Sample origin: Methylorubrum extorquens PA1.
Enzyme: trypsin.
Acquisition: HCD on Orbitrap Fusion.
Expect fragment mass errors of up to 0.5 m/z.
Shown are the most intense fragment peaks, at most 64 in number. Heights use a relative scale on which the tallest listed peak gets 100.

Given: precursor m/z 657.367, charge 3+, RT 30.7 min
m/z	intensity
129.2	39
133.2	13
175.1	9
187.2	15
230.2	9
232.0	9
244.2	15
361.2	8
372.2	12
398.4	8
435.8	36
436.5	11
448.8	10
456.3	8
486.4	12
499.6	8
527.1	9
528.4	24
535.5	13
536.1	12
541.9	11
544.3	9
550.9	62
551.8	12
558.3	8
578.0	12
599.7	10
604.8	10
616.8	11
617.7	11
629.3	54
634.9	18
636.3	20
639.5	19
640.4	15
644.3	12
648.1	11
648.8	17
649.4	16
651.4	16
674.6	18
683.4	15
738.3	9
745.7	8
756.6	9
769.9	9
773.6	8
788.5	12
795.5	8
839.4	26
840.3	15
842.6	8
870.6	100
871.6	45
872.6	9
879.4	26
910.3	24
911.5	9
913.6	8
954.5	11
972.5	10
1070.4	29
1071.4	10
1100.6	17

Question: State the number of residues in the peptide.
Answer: The peptide has 18 residues.

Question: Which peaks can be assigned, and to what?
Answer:
y1	175.1
b2	244.2
y3	361.2
b3	372.2
y8 2+	435.8
b8 2+	436.5
b11 2+ or b17 3+	599.7
y12 2+	644.3
prec-H2O 3+	651.4
y6	674.6
b6	683.4
y7	773.6
y8	870.6
b9-H2O	954.5
b9	972.5
b10	1100.6

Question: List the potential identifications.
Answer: SRKPVDGMTKPVTVLGER
Assignment confidence: high

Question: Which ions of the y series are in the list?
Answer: y1, y3, y6, y7, y8 and y12.